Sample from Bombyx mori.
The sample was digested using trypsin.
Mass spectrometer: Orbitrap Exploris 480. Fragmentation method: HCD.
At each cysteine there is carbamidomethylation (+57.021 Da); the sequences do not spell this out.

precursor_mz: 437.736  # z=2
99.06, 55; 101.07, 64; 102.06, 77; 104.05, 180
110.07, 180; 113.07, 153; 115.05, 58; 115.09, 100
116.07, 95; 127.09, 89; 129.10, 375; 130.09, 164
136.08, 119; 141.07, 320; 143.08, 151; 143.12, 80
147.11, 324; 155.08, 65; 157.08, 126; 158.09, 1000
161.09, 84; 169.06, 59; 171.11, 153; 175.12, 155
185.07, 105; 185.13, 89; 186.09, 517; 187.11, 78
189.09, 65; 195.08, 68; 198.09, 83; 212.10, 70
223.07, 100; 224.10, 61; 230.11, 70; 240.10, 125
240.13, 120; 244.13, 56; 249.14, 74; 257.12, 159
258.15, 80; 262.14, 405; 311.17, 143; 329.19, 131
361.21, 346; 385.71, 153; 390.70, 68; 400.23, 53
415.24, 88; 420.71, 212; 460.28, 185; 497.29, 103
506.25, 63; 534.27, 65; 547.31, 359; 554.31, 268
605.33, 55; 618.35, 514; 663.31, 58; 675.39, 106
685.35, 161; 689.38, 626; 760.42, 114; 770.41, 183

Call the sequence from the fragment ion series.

The precursor's neutral mass is 873.457 Da, given m/z 437.736 and charge 2+.

y ions: C-terminus first, starting mass water plus a proton (19.018):
y1 147.11: +128.09 = K
y2 262.14: +115.03 = D
y3 361.21: +99.07 = V
y4 460.28: +99.07 = V
y5 547.31: +87.03 = S
y6 618.35: +71.04 = A
y7 689.38: +71.03 = A
y8 760.42: +71.04 = A
Step from the final y ion to the whole peptide (MH+): 114.04 = N

b ions read from the N-terminal end; the starting point is a proton (1.007):
b2 186.09: +185.08 = a gap (could be A + N, or G + Q, in either order)
b3 257.12: +71.03 = A

The matching sequence is NAAASVVDK, which has a calculated mass of 873.456 Da.

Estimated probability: 99%
Ions assigned: 115.09 = int. AA-CO | 129.10 = y1-H2O | 130.09 = y1-NH3 | 143.08 = int. AA | 147.11 = y1 | 158.09 = a2 | 169.06 = b2-NH3 | 186.09 = b2 | 187.11 = int. SV | 212.10 = int. AAS-H2O | 230.11 = int. AAS | 240.10 = b3-NH3 | 240.13 = int. ASV-H2O | 244.13 = y2-H2O | 257.12 = b3 | 258.15 = int. ASV | 262.14 = y2 | 329.19 = int. AASV | 361.21 = y3 | 460.28 = y4 | 547.31 = y5 | 618.35 = y6 | 689.38 = y7 | 760.42 = y8